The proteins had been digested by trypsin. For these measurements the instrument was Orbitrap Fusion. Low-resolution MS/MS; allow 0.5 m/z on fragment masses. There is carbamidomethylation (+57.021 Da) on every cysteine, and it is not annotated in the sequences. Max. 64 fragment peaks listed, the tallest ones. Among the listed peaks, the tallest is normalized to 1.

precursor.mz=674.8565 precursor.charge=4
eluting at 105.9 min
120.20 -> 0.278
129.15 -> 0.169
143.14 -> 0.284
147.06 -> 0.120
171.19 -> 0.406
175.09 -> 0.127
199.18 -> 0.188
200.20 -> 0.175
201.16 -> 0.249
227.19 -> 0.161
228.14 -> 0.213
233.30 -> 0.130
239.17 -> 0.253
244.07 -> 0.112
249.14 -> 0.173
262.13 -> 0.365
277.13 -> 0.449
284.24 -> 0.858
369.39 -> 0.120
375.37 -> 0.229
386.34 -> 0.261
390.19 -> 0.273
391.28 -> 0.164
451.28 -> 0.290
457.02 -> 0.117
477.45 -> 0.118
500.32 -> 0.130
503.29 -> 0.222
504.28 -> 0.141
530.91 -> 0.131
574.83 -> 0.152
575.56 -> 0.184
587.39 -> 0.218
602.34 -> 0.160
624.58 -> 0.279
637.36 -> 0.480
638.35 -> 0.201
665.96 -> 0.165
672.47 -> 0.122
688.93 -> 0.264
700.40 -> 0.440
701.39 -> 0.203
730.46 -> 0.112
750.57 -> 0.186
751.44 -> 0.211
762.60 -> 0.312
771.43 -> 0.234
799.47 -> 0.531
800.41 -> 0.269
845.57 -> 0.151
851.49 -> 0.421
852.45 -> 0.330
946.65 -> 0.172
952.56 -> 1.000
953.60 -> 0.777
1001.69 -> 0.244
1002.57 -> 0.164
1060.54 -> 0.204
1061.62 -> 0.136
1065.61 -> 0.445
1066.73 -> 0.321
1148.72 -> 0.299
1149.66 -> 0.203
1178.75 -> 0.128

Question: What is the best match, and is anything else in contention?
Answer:
  SNVRDQVFNLFEVFGVDKVLGADK	confident

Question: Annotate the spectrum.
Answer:
799.47,b7+
700.40,b6+
262.13,y2+
762.60,y14++
1148.72,y11+
624.58,y12++
120.20,immonium F
390.19,y4+
800.41,b7+ isotope
688.93,y13++
1001.69,y10+
771.43,a7+
503.29,y5+
587.39,b10++
1060.54,b9+
701.39,b6+ isotope
1149.66,y11+ isotope
946.65,b8+
129.15,y1-H2O+
1002.57,y10+ isotope
602.34,y6+
574.83,y11++
845.57,y8+
1061.62,b9+ isotope
530.91,b9++
147.06,y1+
730.46,y7+

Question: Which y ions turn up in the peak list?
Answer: y1, y2, y4, y5, y6, y7, y8, y10, y11, y12, y13 and y14.

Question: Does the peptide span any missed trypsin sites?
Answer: Missed cleavage count: 2; located after R4 and K18.

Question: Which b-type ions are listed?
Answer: b6, b7, b8, b9 and b10.